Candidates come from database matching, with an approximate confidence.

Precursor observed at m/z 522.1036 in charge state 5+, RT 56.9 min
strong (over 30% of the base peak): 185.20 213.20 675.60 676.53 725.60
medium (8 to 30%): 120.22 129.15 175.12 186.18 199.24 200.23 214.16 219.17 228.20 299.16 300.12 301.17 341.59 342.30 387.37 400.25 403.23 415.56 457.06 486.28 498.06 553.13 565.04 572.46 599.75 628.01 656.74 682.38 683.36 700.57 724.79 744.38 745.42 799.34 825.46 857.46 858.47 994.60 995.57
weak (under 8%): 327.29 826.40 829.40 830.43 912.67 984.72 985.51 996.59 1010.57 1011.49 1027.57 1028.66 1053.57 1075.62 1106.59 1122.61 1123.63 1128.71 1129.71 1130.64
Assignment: VLNALKPEKDVDGVTDINLGKLVR, 90%
Molecular formula: C115H200N32O36 | Intensity explained: 30% | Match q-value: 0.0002 | Species: Mus musculus | Observed mass: 2605.482 Da
Assignments:
m/z 185.20: a2
m/z 213.20: b2
m/z 565.04: y10 2+
m/z 572.46: y5
m/z 457.06: y8 2+
m/z 299.16: a3
m/z 175.12: y1
m/z 387.37: y3
m/z 700.57: y13 2+
m/z 400.25: y7 2+
m/z 327.29: b3
m/z 912.67: y8
m/z 1128.71: y10
m/z 984.72: y18 2+
m/z 1027.57: y9
m/z 1129.71: y10 iso1
m/z 1010.57: y9-NH3
m/z 1028.66: y9 iso1
m/z 1011.49: y9-NH3 iso1

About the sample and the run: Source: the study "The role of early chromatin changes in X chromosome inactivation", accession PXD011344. In terms of species, the sample is from Mus musculus. Sample conditions: strain: TX1072 female embryonic stem cell line or derived clone; material: embryonic stem cell nuclear extract; extract: anti-FLAG immunoprecipitation, on-bead digest. Proteolysis was carried out with trypsin. For these measurements the instrument was Orbitrap Fusion and fragmentation was done by HCD. MS2 resolution: low (0.5 m/z tolerance).